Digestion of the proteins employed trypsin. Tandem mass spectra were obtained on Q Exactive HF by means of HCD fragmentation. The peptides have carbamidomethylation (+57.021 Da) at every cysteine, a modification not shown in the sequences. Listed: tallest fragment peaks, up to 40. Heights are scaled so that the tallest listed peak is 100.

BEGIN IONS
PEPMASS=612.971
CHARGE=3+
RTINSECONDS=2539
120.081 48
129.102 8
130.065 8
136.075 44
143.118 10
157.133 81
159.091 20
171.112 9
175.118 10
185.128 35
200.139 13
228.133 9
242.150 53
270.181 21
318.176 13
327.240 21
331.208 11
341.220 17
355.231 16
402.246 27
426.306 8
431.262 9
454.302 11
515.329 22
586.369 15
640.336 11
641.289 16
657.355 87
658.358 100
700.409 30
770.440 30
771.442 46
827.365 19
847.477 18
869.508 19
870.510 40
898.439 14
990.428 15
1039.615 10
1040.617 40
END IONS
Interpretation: KADNPDWYFNALAGVR
Estimated probability: 99%
Lower-ranked matches: n/a
Elemental formula: C84H121N23O24
Calculated monoisotopic mass: 1835.8955 Da
Explained intensity: 37%
Bond coverage: 10 of 15
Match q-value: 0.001
Observed mass: 1835.891 Da
Fragment annotation:
imm F	120.081
imm Y	136.075
imm W	159.091
y1	175.118
b2	200.139
internal AGV	228.133
internal LAG	242.150
y3	331.208
internal LAGV	341.220
y4	402.246
y5	515.329
y6	586.369
b6	641.289
y7	700.409
b7	827.365
y8	847.477
b8	990.428